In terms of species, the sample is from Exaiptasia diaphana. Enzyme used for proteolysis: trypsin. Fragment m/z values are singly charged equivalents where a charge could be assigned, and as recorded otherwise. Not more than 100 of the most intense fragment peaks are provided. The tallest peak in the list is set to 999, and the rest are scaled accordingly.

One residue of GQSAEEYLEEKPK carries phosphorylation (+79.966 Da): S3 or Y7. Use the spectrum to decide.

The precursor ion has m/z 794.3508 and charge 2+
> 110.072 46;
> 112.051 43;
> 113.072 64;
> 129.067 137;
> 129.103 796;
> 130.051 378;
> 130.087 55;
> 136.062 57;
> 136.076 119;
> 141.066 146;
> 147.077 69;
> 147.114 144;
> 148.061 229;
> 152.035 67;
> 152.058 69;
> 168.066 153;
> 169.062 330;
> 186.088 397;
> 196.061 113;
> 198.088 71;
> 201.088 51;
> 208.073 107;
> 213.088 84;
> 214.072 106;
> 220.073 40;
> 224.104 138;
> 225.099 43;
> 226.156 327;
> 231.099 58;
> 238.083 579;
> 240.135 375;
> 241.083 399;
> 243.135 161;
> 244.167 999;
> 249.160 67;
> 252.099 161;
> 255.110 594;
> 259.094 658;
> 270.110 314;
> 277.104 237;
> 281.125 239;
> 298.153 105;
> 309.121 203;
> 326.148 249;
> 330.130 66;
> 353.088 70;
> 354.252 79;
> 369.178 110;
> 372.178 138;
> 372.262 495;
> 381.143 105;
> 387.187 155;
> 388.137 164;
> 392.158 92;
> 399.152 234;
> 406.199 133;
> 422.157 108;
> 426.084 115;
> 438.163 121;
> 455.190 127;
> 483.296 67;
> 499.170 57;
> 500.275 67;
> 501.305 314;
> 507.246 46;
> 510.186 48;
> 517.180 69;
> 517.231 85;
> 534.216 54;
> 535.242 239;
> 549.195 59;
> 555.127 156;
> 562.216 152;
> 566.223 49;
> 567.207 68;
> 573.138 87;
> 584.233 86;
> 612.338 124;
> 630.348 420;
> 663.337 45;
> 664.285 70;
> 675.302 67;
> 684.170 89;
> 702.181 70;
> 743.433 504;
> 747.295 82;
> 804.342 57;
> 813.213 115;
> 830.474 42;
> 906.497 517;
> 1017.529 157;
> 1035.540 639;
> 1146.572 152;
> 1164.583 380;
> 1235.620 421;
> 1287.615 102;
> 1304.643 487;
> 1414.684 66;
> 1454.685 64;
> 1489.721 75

With the modification at S3, the peptide reads GQS(ph)AEEYLEEKPK. Agreement with y7 at 906.497, y8 at 1035.540 and y10 at 1235.620 is found for S3 but not for Y7.

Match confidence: very strong, 99%
Peak labels: 244.167 is y2 | 129.103 is y1-H2O | 259.094 is int. EE | 1035.540 is y8 | 255.110 is b3-H3PO4 | 906.497 is y7 | 743.433 is y6 | 372.262 is y3 | 1304.643 is y11-H3PO4 | 1235.620 is y10 | 630.348 is y5 | 241.083 is int. EE-H2O | 186.088 is b2 | 1164.583 is y9 | 169.062 is b2-NH3 | 226.156 is y2-H2O | 501.305 is y4 | 326.148 is b4-H3PO4 | 535.242 is int. EEYL | 243.135 is int. LE | 1017.529 is y8-H2O | 387.187 is int. EEK | 1146.572 is y9-H2O | 147.114 is y1 | 372.178 is int. LEE | 406.199 is int. EYL | 455.190 is b5-H3PO4 | 612.338 is y5-H2O | 136.076 is Imm-Y | 369.178 is int. EEK-H2O | 422.157 is int. EEY | 584.233 is b6-H3PO4 | 747.295 is b7-H3PO4 | 354.252 is y3-H2O | 353.088 is b3 | 500.275 is int. LEEK | 483.296 is y4-H2O | 330.130 is int. AEE | 231.099 is int. EE-CO | 130.087 is y1-NH3 | 201.088 is int. AE